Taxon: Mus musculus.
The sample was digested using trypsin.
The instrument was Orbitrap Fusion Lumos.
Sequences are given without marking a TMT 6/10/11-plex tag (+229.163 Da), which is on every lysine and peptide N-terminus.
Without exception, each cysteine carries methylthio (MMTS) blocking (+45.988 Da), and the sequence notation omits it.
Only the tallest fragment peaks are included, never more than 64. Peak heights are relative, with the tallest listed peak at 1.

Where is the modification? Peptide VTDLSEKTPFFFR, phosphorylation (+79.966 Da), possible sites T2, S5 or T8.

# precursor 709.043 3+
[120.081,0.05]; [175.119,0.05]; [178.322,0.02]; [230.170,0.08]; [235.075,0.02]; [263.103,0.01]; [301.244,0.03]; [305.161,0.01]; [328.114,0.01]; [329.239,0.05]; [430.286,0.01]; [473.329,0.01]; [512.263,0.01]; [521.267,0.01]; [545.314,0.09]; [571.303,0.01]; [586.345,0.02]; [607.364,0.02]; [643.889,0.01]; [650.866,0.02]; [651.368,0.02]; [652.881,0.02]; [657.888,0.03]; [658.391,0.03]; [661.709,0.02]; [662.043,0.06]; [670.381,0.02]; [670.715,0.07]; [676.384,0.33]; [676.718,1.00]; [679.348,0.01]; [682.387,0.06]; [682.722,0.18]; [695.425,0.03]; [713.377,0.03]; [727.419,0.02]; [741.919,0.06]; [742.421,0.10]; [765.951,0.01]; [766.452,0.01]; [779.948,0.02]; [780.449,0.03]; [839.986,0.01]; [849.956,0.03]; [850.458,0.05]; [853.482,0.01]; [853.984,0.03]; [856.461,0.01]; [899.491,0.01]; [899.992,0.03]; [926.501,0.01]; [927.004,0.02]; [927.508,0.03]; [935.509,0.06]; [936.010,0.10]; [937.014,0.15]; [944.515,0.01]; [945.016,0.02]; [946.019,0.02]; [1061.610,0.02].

Agreement with b2 at 430.286 and b3 at 545.314 is found for S5 but not for T2. Judged by y7^2+ at 586.345 and y8^2+ at 650.866, the fit is to S5 and not to T8. S5 is the site: VTDLS(ph)EKTPFFFR.

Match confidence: very strong
Ion assignments: y1 +R (175.12); y5 (713.38); y7^2+ +KT (586.35); y8^2+ +E (650.87); b1 +V (329.24); b2 +T (430.29); b3 +D (545.31); y2-17 (305.16); y10-98^2+ (741.92); y12-98^2+ (849.96); b5-98 (727.42); b6-98 (856.46); b7-98^2+ (607.36); b8-98^2+ (657.89); b10-98^2+ (779.95); b11-98^2+ (853.48); a1 (301.24); p-98^3+ (676.38); imm F (120.08); whole tag (230.17); y8^2+ 13C (651.37); b8-98^2+ 13C (658.39); y10-98^2+ 13C (742.42); b10-98^2+ 13C (780.45); y12-98^2+ 13C (850.46); b11-98^2+ 13C (853.98)